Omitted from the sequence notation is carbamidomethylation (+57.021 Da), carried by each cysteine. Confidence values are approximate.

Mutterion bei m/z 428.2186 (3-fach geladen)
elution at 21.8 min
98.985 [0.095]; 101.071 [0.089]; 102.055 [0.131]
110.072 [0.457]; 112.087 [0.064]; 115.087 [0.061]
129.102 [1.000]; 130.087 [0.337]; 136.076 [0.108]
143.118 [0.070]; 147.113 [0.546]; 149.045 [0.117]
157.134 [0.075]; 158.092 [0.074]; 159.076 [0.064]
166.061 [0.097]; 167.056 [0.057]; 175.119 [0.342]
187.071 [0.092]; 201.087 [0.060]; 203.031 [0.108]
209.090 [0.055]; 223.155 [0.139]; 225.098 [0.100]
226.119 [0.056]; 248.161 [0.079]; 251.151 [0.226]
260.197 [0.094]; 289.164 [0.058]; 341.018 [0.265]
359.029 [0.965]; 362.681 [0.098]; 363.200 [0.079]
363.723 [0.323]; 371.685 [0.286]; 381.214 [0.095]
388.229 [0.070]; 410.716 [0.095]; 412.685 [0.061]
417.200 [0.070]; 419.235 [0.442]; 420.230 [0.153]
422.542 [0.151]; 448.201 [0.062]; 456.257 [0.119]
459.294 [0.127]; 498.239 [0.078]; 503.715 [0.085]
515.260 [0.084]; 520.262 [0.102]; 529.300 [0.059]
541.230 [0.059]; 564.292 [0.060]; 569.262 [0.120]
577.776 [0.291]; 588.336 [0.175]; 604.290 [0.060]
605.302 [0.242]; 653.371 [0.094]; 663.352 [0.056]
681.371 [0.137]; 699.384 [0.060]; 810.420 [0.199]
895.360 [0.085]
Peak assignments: y1 (147.113), y2 (260.197), y4 (459.294), y5 (588.336), y6²⁺ (363.200), y7²⁺ (420.230), y9²⁺ (520.262), y10²⁺ (577.776), b7²⁺ (412.685), b8²⁺ (448.201), y1-H2O (129.102), y1-NH3 (130.087), y10-NH3²⁺ (569.262), b2-H2O (226.119), b5-NH3 (541.230), b9-NH3²⁺ (503.715), p-NH3³⁺ (422.542), imm Q (101.071), imm E (102.055), imm H (110.072)
Ranked matches:
#1 KDAENHEAQLK	99%
Modifications: none
Theoretical neutral mass: 1281.6313 Da
Share of listed intensity explained: 40%
Bond coverage: 9 of 10

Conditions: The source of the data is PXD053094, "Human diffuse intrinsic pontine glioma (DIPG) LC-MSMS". The sample under study is from Homo sapiens. Digestion: trypsin. The instrument was Q Exactive HF, and the fragmentation method was HCD.